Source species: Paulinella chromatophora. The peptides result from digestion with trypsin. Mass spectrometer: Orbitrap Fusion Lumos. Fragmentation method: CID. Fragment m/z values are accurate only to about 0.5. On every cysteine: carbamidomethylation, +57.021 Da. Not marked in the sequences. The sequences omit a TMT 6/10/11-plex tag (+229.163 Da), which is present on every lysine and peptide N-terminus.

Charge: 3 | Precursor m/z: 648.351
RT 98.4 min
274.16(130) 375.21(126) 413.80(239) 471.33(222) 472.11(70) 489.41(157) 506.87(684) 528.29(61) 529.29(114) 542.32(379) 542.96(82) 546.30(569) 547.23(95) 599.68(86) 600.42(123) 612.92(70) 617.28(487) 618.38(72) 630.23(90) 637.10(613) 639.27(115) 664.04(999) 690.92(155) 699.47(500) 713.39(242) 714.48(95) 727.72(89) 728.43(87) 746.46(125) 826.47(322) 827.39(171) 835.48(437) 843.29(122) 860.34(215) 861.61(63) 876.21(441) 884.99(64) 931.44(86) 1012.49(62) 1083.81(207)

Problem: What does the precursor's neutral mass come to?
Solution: 1942.031 Da, found by subtracting 1.00728 from the m/z and multiplying the difference by 3.

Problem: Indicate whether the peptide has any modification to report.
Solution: Modifications to report: none.

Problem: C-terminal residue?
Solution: Arginine, written R.

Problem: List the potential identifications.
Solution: LAGELIDAANEAGNTVR (0.99)

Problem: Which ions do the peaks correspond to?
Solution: y2 274.16; y3 375.21; b6^2+ 413.80; b3 471.33; b8^2+ 506.87; y5-H2O 528.29; y5-NH3 529.29; b9^2+ 542.32; y5 546.30; y5 isotope 547.23; b10^2+ 599.68; b4 600.42; y6 617.28; y6 isotope 618.38; b11^2+ 664.04; b12^2+ 699.47; b5 713.39; b5 isotope 714.48; b13^2+ or y14-H2O^2+ 727.72; y7 746.46; b6 826.47; b6 isotope 827.39; b15^2+ 835.48; y8 860.34; b16-H2O^2+ 876.21; b16^2+ 884.99; y9 931.44; b8 1012.49

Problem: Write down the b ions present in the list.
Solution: b3, b4, b5, b6, b8, b9, b10, b11, b12, b15 and b16.

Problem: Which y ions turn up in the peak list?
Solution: y2, y3, y5, y6, y7, y8 and y9.

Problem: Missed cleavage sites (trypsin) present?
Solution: Count: 0.